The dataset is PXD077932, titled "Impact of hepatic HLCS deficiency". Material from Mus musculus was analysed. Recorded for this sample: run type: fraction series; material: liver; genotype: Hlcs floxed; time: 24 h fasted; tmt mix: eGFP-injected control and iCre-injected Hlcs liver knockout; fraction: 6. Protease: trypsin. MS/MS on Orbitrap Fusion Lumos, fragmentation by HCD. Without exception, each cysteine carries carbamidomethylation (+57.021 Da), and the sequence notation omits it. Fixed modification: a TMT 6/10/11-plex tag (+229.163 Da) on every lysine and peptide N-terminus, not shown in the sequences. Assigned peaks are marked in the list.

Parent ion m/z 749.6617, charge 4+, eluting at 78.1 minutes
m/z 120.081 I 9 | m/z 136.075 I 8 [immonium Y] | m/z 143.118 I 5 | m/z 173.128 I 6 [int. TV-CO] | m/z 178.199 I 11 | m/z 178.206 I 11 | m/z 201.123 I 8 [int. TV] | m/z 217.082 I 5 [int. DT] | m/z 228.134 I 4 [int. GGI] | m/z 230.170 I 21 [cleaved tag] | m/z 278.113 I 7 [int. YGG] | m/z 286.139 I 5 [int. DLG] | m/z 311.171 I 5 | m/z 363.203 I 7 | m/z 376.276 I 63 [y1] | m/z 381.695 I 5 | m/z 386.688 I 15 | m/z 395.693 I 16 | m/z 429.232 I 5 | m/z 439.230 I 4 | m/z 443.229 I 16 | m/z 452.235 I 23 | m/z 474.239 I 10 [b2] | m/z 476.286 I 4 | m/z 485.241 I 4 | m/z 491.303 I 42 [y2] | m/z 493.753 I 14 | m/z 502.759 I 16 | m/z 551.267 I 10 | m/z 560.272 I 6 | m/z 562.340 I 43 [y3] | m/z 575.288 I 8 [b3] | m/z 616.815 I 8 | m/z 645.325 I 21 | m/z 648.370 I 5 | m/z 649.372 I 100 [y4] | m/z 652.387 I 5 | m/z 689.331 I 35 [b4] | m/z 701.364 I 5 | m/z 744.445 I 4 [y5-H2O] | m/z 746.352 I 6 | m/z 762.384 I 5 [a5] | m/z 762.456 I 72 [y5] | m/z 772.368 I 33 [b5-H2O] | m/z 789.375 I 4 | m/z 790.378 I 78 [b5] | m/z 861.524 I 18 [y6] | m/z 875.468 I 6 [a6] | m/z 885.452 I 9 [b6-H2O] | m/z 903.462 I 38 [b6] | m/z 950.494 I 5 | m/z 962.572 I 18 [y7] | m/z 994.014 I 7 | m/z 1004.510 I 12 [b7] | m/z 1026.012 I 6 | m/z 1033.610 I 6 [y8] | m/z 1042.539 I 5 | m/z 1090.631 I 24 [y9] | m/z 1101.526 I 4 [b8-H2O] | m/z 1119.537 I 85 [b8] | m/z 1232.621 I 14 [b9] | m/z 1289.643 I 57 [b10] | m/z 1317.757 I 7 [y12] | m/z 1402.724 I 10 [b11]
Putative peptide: EDTNTITDLGILYGGIGATVISADK
ID confidence: very high
Modified residues: only the fixed ones | Formula: C126[13C]8H221N29[15N]2O45 | Calculated monoisotopic mass: 2994.6167 Da | Explained intensity: 77% | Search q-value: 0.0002 | Protein match: Aldehyde oxidase 3 (Aox3, G3X982) | Location: 451-475 | Neutral mass: 2994.618 Da | Order not fixed by the main ion series: E1-D2, L12-Y13, G14-I16